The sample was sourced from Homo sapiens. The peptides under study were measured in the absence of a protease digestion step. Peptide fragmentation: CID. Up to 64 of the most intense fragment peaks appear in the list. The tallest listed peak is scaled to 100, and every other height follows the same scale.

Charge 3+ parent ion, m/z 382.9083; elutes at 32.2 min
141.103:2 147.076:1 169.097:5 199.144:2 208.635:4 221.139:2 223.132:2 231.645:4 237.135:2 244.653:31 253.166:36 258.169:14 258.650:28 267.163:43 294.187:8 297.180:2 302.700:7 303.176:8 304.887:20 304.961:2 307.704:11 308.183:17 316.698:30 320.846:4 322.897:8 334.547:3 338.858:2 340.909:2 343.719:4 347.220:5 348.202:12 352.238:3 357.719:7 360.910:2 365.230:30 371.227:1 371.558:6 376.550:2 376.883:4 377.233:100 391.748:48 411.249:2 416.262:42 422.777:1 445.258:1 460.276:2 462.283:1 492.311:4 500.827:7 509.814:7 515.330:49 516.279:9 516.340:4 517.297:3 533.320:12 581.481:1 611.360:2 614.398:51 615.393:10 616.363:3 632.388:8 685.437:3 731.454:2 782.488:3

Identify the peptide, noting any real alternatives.
#1 KVHPAVVIRQ	near certain

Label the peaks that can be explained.
377.233,precursor-NH3+++
614.398,y5+
515.330,y4+
391.748,y7++
267.163,b5++
416.262,y3+
365.230,b3+
316.698,b6++
258.650,b5-NH3++
308.183,b6-NH3++
258.169,y4++
348.202,b3-NH3+
533.320,b5+
307.704,y5++
303.176,y2+
632.388,b6+
509.814,y9++
500.827,b9++
357.719,b7-NH3++
169.097,internal PA
347.220,b3-H2O+
492.311,b9-NH3++
231.645,b4++
208.635,y3++
685.437,y6+
782.488,y7+
141.103,internal PA-CO
199.144,internal VV
223.132,b4-NH3++
237.135,internal VH
731.454,b7+
460.276,y8++
462.283,b4+
147.076,y1+
445.258,b4-NH3+
422.777,b8++

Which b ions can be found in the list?
b3, b4, b5, b6, b7, b8 and b9.